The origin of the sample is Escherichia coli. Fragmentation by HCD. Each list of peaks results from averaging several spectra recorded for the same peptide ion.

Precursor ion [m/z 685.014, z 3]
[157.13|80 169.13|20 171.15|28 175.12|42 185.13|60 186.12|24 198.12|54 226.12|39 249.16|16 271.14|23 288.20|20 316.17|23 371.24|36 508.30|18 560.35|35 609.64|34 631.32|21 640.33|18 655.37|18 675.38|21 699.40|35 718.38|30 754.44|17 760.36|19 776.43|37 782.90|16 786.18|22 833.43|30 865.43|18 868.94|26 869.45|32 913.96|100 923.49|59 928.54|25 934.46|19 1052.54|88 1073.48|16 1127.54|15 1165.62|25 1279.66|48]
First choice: ALMATEGVN(+0.98)IEFTDSGIKR
Confidence in the match: high
Modifications: deamidation on N9
Chemical formula: C88H145N23O31S
Calculated mass: 2052.0198 Da
Matched intensity: 36%
Bonds covered: 9 of 18
From protein: ATP-dependent protease ATPase subunit HslU (hslU, P0A6H5)
Fragment assignments:
- 157.13: a2
- 175.12: y1
- 185.13: b2
- 316.17: b3
- 560.35: y5
- 675.38: y6
- 776.43: y7
- 923.49: y8
- 1052.54: y9
- 1165.62: y10